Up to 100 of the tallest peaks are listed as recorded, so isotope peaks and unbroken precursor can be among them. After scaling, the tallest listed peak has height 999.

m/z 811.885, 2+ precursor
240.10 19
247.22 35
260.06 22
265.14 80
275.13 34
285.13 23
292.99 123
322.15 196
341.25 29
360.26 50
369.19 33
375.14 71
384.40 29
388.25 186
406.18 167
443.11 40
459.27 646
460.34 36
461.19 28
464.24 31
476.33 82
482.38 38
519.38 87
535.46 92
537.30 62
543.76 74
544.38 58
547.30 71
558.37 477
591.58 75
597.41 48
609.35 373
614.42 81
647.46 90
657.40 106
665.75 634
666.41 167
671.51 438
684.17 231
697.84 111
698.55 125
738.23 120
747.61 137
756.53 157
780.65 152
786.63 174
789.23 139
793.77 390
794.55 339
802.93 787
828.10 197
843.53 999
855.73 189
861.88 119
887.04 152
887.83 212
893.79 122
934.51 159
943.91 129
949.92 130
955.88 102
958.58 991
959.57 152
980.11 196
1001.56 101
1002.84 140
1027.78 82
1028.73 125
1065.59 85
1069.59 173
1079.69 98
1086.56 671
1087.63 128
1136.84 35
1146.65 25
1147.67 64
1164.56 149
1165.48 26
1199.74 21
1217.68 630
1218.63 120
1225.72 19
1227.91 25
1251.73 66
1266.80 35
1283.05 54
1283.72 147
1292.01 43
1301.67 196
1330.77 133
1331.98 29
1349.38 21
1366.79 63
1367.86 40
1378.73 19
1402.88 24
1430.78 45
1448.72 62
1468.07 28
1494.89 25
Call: EYIMQDGDIVHFR
Confidence: 0.99
Mods: none
Molecular formula: C72H107N19O22S
Monoisotopic mass: 1621.7559 Da
Share of listed intensity explained: 63%
Cleavages seen: 12 of 12
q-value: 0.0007
Organism: Staphylococcus aureus
Fragment annotation:
y2 322.15
y3 459.27
y4 558.37
y5 671.51
y6 786.63
y7 843.53
y8 958.58
y9 1086.56
y9++ 543.76
y10 1217.68
y10++ 609.35
y11 1330.77
y11++ 665.75
y12++ 747.61
b3 406.18
b4 537.30
b9 1065.59
b10 1164.56
b11 1301.67
b12 1448.72
y9-NH3 1069.59
y10-H2O 1199.74
b2-H2O 275.13
b3-H2O 388.25
b4-H2O 519.38
b5-H2O 647.46
b8-H2O 934.51
b10-H2O 1146.65
b10-NH3 1147.67
b11-H2O 1283.72
b12-H2O 1430.78
a2 265.14
precursor-H2O++ 802.93
y3 isotope 460.34
y8 isotope 959.57
y9 isotope 1087.63
b10 isotope 1165.48
y10 isotope 1218.63

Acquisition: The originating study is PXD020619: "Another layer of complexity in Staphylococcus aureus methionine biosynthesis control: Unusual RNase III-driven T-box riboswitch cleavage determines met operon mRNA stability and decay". Species sampled: Staphylococcus aureus subsp. aureus str. Newman. Sample conditions: strain: Newman; material: cells; medium: chemically defined medium without methionine; treatment: methionine addition after methionine deprivation; dose: 10 mM methionine. For digestion, trypsin was used. Fragment tolerance: 0.5 m/z.